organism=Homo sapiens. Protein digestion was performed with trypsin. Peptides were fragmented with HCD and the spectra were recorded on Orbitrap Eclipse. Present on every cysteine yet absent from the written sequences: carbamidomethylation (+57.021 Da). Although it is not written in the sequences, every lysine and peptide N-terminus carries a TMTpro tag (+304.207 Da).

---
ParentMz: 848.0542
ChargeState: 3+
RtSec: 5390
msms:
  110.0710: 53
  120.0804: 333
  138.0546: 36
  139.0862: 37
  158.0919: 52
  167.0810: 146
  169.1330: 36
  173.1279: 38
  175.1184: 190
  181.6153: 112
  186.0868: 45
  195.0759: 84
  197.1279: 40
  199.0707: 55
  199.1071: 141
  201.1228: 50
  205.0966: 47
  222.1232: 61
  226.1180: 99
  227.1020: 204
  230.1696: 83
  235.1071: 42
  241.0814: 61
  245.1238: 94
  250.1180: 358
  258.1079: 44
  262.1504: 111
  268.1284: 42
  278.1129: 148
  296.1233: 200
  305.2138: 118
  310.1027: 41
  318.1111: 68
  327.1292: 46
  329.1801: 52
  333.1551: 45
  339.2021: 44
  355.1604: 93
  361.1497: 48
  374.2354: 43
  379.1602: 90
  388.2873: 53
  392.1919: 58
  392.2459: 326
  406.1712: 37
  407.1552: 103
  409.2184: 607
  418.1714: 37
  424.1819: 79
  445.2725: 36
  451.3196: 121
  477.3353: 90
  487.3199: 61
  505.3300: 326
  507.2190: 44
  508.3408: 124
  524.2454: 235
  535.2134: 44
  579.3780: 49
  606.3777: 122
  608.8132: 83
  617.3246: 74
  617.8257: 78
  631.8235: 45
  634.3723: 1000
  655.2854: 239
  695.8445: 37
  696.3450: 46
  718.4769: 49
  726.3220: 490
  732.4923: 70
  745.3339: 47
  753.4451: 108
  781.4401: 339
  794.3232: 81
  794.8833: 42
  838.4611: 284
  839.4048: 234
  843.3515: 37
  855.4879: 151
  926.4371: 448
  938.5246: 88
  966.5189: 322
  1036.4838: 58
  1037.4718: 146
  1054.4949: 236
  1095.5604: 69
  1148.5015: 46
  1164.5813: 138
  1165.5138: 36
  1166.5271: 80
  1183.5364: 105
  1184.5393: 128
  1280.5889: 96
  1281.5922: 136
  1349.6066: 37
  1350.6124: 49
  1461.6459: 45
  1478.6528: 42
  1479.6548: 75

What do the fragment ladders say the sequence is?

Precursor: m/z 848.0542; charge: 3+; neutral mass: 2541.141 Da.

The y ions, taken from the C-terminus, build up from water plus a proton (19.018):
y1 175.1184: +156.1006 = R
y2 262.1504: +87.0320 = S
y3 409.2184: +147.0680 = F
y4 524.2454: +115.0270 = D
y5 655.2854: +131.0400 = M
y6 726.3220: +71.0366 = A
y7 839.4048: +113.0828 = L/I
y8 926.4371: +87.0323 = S
y9 1054.4949: +128.0578 = Q
y10 1183.5364: +129.0415 = E
y11 1280.5889: +97.0525 = P
Last y ion to whole peptide (MH+): 1261.56 = an open gap

b-ion series, N-terminus onward, starting at 1.007 (a proton):
b1 392.2459: +391.2386 = S with the terminal +304.21
b2 505.3300: +113.0841 = L/I
b3 634.3723: +129.0423 = E
b4 781.4401: +147.0678 = F
b5 838.4611: +57.0210 = G
b6 966.5189: +128.0578 = Q
b7 1095.5604: +129.0415 = E

The complement of y 1280.5889 lies 167.01 from b 1095.5604: S(+79.97)

The match is the peptide SIEFGQES[Phospho]PEQSLAMDFSR. Its calculated mass is 2541.142 Da. The steps do not tell L from I, so the letters chosen there are not shown by the ladders.

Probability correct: 99%
Matched peaks:
m/z 120.08: Imm-F
m/z 158.09: y1-17
m/z 173.13: int(SL-28)
m/z 175.12: y1
m/z 186.09: int(GQ)
m/z 199.11: int(PE-28)
m/z 201.12: int(SL)
m/z 205.10: int(FG)
m/z 227.10: int(PE)
m/z 235.11: int(FS)
m/z 245.12: y2-17
m/z 258.11: int(QE)
m/z 262.15: y2
m/z 305.21: cleaved tag
m/z 318.11: int(AMD)
m/z 329.18: int(QSL)
m/z 333.16: int(FGQ)
m/z 355.16: int(PEQ)
m/z 392.19: y3-17
m/z 392.25: b1
m/z 409.22: y3
m/z 477.34: a2
m/z 487.32: b2-18
m/z 505.33: b2
m/z 507.22: y4-17
m/z 524.25: y4
m/z 606.38: a3
m/z 634.37: b3
m/z 655.29: y5
m/z 726.32: y6
m/z 753.45: a4
m/z 781.44: b4
m/z 838.46: b5
m/z 839.40: y7
m/z 926.44: y8
m/z 938.52: a6
m/z 966.52: b6
m/z 1036.48: y9-18
m/z 1037.47: y9-17
m/z 1054.49: y9
m/z 1095.56: b7
m/z 1164.58: b8-98
m/z 1183.54: y10
m/z 1184.54: y10 isotope
m/z 1280.59: y11
m/z 1281.59: y11 isotope
m/z 1349.61: y12-98
m/z 1350.61: y12-98 isotope
m/z 1478.65: y13-98
m/z 1479.65: y13-98 isotope